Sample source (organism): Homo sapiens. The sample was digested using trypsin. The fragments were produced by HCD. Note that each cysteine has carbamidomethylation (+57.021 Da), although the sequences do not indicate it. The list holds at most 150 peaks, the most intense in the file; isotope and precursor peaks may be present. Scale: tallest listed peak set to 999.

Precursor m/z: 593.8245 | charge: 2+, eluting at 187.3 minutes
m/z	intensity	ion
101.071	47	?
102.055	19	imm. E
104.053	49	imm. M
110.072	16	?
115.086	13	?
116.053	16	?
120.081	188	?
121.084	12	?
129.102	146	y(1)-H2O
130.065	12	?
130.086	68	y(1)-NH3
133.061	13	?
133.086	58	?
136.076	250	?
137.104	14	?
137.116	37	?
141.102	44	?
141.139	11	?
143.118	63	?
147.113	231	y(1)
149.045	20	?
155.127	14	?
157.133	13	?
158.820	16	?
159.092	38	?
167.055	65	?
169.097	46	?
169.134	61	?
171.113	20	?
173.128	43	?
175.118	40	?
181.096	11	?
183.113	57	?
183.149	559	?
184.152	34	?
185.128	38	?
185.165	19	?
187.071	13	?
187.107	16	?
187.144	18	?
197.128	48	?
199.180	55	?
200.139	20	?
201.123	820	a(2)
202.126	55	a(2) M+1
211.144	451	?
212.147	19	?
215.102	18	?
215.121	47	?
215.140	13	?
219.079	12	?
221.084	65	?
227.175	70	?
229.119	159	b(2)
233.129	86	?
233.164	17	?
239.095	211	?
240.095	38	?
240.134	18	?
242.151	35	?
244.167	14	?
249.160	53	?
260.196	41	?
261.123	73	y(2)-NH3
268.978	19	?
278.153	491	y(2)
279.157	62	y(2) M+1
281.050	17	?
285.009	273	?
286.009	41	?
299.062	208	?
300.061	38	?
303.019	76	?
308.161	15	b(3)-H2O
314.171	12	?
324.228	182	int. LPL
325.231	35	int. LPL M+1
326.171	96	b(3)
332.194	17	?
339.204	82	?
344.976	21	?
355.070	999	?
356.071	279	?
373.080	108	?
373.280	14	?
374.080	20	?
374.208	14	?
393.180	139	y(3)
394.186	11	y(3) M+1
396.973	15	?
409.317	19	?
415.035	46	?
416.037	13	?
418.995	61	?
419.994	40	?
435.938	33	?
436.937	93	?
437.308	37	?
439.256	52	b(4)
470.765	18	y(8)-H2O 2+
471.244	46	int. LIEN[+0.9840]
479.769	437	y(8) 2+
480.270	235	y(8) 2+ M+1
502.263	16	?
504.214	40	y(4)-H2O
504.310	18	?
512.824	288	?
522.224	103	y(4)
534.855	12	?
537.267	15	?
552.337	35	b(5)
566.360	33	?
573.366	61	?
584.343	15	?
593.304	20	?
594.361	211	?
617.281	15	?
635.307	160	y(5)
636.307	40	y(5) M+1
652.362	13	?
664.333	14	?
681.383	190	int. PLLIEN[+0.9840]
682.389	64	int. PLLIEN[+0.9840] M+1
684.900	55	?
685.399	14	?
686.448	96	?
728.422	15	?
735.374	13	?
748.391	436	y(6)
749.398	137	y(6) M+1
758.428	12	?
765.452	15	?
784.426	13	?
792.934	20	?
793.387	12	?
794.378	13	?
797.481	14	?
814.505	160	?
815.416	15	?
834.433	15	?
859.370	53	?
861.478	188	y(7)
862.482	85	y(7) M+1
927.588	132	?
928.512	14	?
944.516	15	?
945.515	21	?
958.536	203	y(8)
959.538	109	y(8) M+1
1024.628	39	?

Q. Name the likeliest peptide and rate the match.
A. DLPLLIEN[+0.9840]MK
How sure: 99%

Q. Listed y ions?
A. y1, y2, y3, y4, y5, y6, y7 and y8.